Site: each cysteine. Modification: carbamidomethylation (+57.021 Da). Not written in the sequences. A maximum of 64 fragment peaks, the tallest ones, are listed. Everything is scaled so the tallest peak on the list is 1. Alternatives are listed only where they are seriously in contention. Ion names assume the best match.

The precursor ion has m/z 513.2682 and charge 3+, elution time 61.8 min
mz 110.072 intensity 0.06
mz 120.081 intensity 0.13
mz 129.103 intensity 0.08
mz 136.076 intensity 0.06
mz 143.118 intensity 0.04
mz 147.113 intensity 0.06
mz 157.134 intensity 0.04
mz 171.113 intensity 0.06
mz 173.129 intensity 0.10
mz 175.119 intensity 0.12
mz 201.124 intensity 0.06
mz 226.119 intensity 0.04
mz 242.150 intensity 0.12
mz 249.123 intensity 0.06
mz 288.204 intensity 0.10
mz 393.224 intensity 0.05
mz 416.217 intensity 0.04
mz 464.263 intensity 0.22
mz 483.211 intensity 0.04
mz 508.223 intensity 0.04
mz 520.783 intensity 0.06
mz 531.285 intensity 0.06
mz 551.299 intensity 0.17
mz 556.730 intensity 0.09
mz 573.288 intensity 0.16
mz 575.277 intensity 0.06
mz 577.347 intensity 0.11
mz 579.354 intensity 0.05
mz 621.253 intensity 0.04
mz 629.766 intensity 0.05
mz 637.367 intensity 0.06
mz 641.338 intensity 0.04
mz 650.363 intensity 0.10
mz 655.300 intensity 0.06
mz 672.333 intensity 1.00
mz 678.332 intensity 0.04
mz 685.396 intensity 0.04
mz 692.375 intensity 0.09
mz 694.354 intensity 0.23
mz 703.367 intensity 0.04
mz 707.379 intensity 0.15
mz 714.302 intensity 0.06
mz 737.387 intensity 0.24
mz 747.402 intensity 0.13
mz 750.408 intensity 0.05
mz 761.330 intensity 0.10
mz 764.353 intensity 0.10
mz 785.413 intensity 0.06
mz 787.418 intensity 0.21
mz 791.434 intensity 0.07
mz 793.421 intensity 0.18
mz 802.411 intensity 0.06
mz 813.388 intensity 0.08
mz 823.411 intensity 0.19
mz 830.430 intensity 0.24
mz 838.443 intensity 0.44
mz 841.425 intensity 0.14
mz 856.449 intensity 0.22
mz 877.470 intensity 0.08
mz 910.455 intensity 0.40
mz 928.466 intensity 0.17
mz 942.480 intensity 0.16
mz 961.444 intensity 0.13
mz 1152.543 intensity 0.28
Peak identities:
y1 +R: 175.119
y3 +AF: 393.224
y4 +A: 464.263
y5 +I: 577.347
y6 +D: 692.375
y7 +T: 793.421
b2 +TV: 201.124
b9: 961.444
b11++ +IA: 573.288
a2: 173.129
internal-GKTE: 416.217
F immonium: 120.081
Peptide matches: {"TVGKTEETDIAAFR": "high"}
Modifications: none; Molecular formula: C66H108N18O24; Mass error: +2.8 ppm; Intensity explained: 17%; Bonds covered: 7 of 13; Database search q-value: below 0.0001; Precursor neutral mass: 1536.783 Da; Order taken from the database: T1-V2, G3-E7, A12-F13

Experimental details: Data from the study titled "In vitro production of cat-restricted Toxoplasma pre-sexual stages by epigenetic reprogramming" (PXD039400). The study covers Homo sapiens and Toxoplasma gondii RH. Conditions of this sample: strain: RH AP2XII-1 mAID / AP2XI-2 mAID; material: infected human foreskin fibroblast cells; genotype: AP2XII-1 and AP2XI-2 conditional double knockdown (auxin-inducible degron); treatment: indole-3-acetic acid (AP2 depletion); time: 48 h; medium: DMEM with 10% fetal bovine serum. Proteins were proteolysed with trypsin. Analysis was carried out on Q Exactive HF.